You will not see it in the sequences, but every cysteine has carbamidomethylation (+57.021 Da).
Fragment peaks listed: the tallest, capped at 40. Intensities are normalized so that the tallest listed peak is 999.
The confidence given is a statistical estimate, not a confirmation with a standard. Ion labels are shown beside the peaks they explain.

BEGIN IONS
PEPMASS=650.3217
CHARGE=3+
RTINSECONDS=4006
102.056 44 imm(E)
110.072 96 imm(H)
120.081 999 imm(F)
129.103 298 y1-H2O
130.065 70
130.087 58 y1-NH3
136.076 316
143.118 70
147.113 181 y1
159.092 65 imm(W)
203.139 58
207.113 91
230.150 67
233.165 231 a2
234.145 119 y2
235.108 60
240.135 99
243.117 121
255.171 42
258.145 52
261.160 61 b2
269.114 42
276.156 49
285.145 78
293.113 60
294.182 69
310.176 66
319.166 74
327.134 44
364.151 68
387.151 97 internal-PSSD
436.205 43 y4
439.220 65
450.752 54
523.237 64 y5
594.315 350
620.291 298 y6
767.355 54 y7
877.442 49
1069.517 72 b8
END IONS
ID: FLLDHQWELFPSSDSK
Estimated probability: 0.99
PTMs: none
Molecular formula: C91H129N21O27
Monoisotopic mass: 1947.9367 Da
Backbone bonds with an ion: 8 of 15
Source protein: Rho GTPase activating protein 1 (ARHGAP1, A0A9L0R1P2)
Neutral mass: 1947.943 Da
Stretches of unproven order: F1-L2, L3-E8, S13-D14

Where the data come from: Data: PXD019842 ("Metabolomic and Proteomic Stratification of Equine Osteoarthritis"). organism=Equus caballus. Cleaved with trypsin. Source instrument: Q Exactive.